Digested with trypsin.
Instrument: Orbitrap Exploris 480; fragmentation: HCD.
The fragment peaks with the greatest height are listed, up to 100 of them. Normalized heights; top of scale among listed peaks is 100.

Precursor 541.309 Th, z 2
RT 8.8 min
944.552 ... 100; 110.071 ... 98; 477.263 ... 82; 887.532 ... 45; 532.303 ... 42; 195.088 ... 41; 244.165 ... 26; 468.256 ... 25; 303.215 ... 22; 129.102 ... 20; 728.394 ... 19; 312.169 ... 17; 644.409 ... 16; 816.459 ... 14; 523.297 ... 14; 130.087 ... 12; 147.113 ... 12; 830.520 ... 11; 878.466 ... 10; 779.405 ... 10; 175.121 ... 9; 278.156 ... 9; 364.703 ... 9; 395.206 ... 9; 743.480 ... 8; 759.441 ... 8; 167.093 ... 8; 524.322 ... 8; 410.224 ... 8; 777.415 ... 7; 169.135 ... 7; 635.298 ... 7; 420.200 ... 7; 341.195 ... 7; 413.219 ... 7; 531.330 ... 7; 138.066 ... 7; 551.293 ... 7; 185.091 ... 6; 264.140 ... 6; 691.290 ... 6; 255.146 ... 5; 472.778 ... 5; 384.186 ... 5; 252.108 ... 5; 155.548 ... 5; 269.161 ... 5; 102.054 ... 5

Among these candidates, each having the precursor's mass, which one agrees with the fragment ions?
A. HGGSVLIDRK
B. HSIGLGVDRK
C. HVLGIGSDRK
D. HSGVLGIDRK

A
How many b and y ions does each candidate match? 14 for A, 7 for B, 6 for C and 8 for D.

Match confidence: confident
Labelled peaks:
imm(H): 110.071
y1-H2O+: 129.102
y1-NH3+: 130.087
y1+: 147.113
a2+: 167.093
b2+: 195.088
b3+: 252.108
y2+: 303.215
b5-H2O+: 420.200
b9++: 468.256
y9++: 472.778
a6+: 523.297
y4+: 531.330
precursor-H2O++: 532.303
b6+: 551.293
y5+: 644.409
y6+: 743.480
b8+: 779.405
y7+: 830.520
y8+: 887.532
y9+: 944.552